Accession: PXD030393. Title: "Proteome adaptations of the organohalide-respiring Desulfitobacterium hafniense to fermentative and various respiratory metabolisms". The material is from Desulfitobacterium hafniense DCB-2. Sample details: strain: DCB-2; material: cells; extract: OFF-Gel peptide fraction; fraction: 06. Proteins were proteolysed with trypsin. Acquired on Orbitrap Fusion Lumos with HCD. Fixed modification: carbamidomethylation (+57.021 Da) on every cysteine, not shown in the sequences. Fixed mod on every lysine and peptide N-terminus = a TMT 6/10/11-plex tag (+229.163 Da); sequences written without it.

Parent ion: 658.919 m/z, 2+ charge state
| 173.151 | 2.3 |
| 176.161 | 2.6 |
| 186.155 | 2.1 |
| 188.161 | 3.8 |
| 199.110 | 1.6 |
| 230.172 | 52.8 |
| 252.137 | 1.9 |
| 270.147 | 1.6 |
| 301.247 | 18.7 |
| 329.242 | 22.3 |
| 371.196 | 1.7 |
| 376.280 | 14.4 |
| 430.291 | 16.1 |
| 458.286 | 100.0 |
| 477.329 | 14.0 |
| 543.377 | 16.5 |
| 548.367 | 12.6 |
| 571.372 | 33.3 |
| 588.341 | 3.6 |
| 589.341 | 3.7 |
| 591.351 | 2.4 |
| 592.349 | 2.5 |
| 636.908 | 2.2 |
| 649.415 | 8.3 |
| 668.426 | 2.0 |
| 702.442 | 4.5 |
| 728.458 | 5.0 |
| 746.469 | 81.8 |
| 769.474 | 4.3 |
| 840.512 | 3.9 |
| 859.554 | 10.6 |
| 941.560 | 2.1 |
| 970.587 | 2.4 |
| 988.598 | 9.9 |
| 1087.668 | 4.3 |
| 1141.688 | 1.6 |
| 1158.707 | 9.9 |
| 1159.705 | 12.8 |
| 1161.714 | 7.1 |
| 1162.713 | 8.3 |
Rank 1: VEIPTATK (prob. 99%)
PTMs: only the fixed ones
Elemental formula: C54[13C]8H107N11[15N]2O17
Intensity explained: 86%
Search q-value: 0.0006
Annotated peaks: {"y1+": 376.280, "y2+": 477.329, "y3+": 548.367, "y4+": 649.415, "y5+": 746.469, "y6+": 859.554, "y7+": 988.598, "b1+": 329.242, "b2+": 458.286, "b3+": 571.372, "b4+": 668.426, "b5+": 769.474, "b6+": 840.512, "b7+": 941.560, "y5-H2O+": 728.458, "y7-H2O+": 970.587, "a1+": 301.247, "a2+": 430.291, "a3+": 543.377, "internal PT": 199.110, "internal PTA-H2O": 252.137, "internal PTA": 270.147, "internal PTAT": 371.196, "intact tag": 230.172}